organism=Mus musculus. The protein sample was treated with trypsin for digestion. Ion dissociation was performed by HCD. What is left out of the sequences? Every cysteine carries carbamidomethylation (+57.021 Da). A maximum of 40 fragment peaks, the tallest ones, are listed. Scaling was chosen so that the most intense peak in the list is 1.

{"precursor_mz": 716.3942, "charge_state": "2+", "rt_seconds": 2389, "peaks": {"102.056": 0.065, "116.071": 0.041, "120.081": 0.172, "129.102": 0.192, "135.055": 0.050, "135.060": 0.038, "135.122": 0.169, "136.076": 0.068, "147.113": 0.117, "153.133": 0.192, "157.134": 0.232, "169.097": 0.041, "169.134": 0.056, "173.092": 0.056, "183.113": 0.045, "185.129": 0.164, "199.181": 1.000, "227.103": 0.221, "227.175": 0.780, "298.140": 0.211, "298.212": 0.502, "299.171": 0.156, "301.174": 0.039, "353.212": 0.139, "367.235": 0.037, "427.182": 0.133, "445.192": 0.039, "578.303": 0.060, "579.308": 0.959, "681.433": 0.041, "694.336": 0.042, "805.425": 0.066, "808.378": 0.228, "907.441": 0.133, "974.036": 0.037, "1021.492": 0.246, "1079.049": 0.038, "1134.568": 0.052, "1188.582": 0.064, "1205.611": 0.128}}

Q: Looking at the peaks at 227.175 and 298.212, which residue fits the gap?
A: With a residue mass of 71.037, alanine (A) matches the gap of 71.037.

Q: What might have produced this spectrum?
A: IIAINVNDPEAEK[+6.0201]
ID confidence: high
Alternative assignments: none close

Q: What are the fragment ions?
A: y1 +K[+6.0201] 153.133 | y3 +AE 353.212 | y5 +PE 579.308 | y6 +D 694.336 | y7 +N 808.378 | y8 +V 907.441 | y9 +N 1021.492 | y10 +I 1134.568 | y11 +A 1205.611 | b2 +II 227.175 | b3 +A 298.212 | y1-H2O 135.122 | y11-NH3 1188.582 | a2 199.181 | internal IA-CO 157.134 | internal IA 185.129 | internal PE 227.103 | internal PEA 298.140 | internal AIN 299.171 | internal PEAE 427.182 | immonium E 102.056

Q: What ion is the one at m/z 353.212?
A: m/z 353.212 is identified as y3, representing the last 3 residues (AEK), charge 1+.